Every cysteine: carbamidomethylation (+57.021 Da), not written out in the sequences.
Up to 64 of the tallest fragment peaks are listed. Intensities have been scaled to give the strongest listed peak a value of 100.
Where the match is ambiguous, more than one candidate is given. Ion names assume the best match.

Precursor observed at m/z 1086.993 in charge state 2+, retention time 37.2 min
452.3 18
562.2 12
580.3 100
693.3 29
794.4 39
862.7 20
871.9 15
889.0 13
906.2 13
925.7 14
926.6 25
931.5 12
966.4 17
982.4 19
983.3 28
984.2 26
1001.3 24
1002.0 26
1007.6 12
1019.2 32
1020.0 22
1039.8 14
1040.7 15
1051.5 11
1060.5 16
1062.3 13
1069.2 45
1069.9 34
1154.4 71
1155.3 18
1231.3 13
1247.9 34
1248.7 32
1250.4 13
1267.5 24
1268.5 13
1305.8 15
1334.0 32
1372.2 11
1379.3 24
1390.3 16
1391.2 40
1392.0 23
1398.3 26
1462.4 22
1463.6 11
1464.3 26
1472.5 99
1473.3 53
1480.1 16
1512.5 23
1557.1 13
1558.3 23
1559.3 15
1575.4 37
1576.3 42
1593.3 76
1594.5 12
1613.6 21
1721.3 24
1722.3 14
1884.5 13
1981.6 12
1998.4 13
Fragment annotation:
580.3	y4
1593.3	b15
1154.4	y9
794.4	y6
1575.4	b15-H2O
1019.2	b10
693.3	y5
1398.3	y11
1379.3	b13
1267.5	y10
1001.3	b10-H2O
1512.5	y12
1462.4	b14-H2O
1613.6	y13
452.3	y3
1155.3	y9 13C
906.2	b9
1884.5	b17
1250.4	y10-NH3
1231.3	b12-NH3
1268.5	y10 13C
1594.5	b15 13C
562.2	y4-H2O
1981.6	b18-NH3
1463.6	b14-H2O 13C
Peptide: SATDNATNMINDMTIQYNR (prob. 99%)
Explained intensity: 43% | Backbone bonds with an ion: 10 of 18 | Protein match: ATP synthase gamma chain (atpG, A0A2T5IN58) | Species: Trichococcus patagoniensis | Observed mass: 2171.971 Da | Residues whose order the peaks leave open: S1-A6, N11-M13, N18-R19

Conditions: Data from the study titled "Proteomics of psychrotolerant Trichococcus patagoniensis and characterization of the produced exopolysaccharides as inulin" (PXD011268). The sample derives from Trichococcus patagoniensis. Recorded for this sample: strain: DSM 18806T; material: cells; treatment: growth at 30 °C; extract: French press lysate, in-gel tryptic digest; fraction: gel slice c. The proteins were cleaved with trypsin. Acquired on LTQ Orbitrap with CID. Low-resolution MS/MS; allow 0.5 m/z on fragment masses.